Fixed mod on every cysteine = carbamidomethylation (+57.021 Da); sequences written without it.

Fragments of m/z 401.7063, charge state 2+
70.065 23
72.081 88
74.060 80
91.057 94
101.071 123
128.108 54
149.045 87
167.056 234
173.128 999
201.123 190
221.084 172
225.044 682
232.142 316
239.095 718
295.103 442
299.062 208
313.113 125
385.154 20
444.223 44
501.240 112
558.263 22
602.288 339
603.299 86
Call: TVTGPDGR (confidence 0.99)
Calculated mass: 801.3981 Da
Bond coverage: 4 of 7
Precursor neutral mass: 801.398 Da
Residues the ladder does not order: T1-V2, P5-D6, G7-R8
Assigned peaks: 173.13 (a2+); 602.29 (y6+); 232.14 (y2+); 201.12 (b2+); 501.24 (y5+); 72.08 (Imm-V); 74.06 (a1+); 444.22 (y4+); 70.07 (Imm-P)

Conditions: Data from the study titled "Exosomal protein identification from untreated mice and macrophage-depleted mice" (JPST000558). Derived from Mus musculus. The study asks which proteins on plasma-derived exosomes may relate to exosome clearance, which is delayed in mice lacking macrophages. Exosomes from the plasma of macrophage-depleted mice and of untreated control mice were compared by proteomics, with three samples per group. Sample conditions: material: plasma-derived exosomes; treatment: macrophage depletion. Protein cleavage by trypsin. The mass spectrometer was Q Exactive.